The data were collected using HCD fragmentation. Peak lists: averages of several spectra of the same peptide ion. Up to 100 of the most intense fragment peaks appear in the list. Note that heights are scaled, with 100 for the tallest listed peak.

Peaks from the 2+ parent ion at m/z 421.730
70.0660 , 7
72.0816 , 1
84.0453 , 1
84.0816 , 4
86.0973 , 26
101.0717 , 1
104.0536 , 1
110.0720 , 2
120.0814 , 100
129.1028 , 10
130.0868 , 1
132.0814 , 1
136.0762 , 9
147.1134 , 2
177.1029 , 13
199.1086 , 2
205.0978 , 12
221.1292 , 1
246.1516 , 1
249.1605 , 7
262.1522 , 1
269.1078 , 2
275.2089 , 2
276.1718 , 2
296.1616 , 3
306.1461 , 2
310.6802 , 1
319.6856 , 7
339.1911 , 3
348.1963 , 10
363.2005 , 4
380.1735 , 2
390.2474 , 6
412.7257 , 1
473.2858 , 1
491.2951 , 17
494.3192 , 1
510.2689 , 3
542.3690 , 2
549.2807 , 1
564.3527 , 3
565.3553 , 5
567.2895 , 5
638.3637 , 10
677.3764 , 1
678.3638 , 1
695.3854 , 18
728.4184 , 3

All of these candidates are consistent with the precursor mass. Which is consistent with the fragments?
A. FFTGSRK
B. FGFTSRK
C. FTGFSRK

The peptide is FGFTSRK (B). Matching b and y ions: 4 for A, 9 for B and 5 for C.

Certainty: 99%
Assigned peaks: 120.08 is immonium F; 695.39 is y6; 491.30 is y4; 177.10 is a2; 205.10 is b2; 129.10 is y1-H2O; 638.36 is y5; 348.20 is y6 2+; 319.69 is y5 2+; 390.25 is y3; 84.08 is immonium K-NH3; 339.19 is y6-H2O 2+; 147.11 is y1; 306.15 is internal GFT; 310.68 is y5-H2O 2+; 678.36 is y6-NH3; 677.38 is y6-H2O; 412.73 is precursor-H2O 2+; 473.29 is y4-H2O; 130.09 is y1-NH3; 246.15 is y4 2+